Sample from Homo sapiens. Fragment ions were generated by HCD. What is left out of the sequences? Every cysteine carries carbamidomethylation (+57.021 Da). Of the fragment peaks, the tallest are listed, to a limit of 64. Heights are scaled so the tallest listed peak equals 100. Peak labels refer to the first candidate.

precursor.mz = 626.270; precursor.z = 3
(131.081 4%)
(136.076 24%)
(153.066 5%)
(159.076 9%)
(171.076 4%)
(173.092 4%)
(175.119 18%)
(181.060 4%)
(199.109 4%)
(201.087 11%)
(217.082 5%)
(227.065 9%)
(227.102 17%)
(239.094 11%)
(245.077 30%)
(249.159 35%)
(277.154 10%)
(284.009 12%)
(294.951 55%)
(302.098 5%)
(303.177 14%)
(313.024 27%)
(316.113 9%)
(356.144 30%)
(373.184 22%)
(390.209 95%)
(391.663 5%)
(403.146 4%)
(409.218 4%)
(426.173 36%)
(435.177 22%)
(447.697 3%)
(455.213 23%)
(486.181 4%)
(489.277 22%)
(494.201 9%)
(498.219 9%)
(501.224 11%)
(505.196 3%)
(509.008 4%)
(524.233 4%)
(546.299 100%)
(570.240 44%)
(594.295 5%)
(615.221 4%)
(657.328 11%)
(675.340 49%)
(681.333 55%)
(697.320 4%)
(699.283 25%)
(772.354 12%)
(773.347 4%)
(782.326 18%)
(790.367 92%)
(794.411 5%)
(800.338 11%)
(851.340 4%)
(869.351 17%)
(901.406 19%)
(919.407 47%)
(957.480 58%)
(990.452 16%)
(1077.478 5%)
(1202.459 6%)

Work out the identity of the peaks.
175.119	y1
303.177	y2
390.209	y3
489.277	y4
546.299	y5
675.340	y6
790.367	y7
919.407	y8
990.452	y9
1077.478	y10
227.102	b2
356.144	b3
455.213	b4
570.240	b5
699.283	b6
1202.459	b11
373.184	y3-NH3
657.328	y6-H2O
772.354	y7-H2O
773.347	y7-NH3
901.406	y8-H2O
782.326	b7-H2O
869.351	b8-H2O
199.109	a2
131.081	internal-SA-CO
159.076	internal-SA
173.092	internal-AE-CO
201.087	internal-AE
217.082	internal-DE-CO
227.065	internal-DE-H2O
245.077	internal-DE
302.098	internal-DEG
316.113	internal-AED
403.146	internal-SAED

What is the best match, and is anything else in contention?
PEEVDETSAEDEGVSQR
Assignment confidence: 99%

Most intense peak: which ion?
Peak at m/z 546.299, assigned y5: the last 5 residues (GVSQR), charge 1+.

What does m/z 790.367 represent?
Assignment for m/z 790.367: y7, i.e. the last 7 residues (DEGVSQR), charge 1+.